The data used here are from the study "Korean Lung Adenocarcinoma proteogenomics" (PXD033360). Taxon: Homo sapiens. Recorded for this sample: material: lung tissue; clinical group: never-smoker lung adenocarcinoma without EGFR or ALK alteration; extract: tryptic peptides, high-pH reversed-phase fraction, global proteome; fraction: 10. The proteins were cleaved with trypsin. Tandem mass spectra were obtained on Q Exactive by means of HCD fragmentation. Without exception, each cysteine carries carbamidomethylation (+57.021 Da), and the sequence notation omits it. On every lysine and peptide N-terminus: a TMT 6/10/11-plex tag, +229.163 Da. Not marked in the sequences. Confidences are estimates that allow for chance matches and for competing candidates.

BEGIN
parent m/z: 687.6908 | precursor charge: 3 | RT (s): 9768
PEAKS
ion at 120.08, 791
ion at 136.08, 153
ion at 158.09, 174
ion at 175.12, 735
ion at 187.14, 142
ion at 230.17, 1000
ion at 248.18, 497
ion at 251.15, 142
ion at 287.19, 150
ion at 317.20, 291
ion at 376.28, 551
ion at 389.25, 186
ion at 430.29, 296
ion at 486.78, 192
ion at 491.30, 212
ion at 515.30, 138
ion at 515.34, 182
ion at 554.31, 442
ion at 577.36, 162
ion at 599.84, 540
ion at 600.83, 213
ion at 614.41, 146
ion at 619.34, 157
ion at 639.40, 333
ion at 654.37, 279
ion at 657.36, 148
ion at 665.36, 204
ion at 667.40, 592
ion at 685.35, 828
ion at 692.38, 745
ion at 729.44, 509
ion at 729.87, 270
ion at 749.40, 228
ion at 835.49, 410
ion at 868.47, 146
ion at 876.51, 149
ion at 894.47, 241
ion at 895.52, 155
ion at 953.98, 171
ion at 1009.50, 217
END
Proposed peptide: SIFDGFRDFQTETIR
Reliability: firm, 99%
Alternative assignments: none found
Calculated mass: 2060.0530 Da
Share of listed intensity explained: 46%
Cleavages seen: 10 of 14
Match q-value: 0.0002
Species: Homo sapiens
Residues whose order the peaks leave open: F6-R7, F9-Q10, T11-E12, T13-I14
Explained peaks:
120.08  imm(F)
158.09  y1-NH3
175.12  y1
230.17  cleaved tag
317.20  b1
389.25  y3
430.29  b2
577.36  b3
619.34  y5
685.35  y11^2
692.38  b4
749.40  b5
894.47  y7
1009.50  y8